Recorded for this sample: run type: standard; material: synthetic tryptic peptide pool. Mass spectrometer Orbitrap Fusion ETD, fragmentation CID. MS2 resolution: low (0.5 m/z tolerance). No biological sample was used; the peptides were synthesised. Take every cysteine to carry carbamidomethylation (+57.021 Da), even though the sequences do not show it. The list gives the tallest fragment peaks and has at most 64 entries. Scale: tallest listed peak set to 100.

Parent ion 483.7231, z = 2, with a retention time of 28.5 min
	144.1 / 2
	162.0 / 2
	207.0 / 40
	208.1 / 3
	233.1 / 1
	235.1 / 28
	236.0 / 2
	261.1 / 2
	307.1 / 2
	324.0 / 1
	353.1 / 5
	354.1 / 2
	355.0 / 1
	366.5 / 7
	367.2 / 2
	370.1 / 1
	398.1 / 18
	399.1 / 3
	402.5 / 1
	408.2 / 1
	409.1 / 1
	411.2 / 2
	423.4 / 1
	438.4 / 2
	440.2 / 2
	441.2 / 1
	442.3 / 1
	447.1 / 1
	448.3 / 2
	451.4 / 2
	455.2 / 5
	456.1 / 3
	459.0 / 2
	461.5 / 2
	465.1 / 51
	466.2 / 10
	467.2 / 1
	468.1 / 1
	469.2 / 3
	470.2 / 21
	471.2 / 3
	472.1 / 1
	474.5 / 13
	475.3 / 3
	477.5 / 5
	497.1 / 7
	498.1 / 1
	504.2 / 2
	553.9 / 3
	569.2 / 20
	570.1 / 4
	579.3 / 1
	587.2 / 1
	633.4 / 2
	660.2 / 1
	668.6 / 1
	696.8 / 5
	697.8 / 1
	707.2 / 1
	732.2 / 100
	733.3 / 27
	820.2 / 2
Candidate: SFYVYCK, 99%
Molecular formula: C46H63N9O12S; Calculated mass: 965.4317 Da; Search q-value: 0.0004
Ions assigned: y2 307.1, y3 470.2, y4 569.2, y5 732.2, y5++ 366.5, b2 235.1, b3 398.1, b4 497.1, b6 820.2, a2 207.0, a4 469.2, precursor-H2O++ 474.5, b3 isotope 399.1, y3 isotope 471.2, b4 isotope 498.1, y4 isotope 570.1, y5 isotope 733.3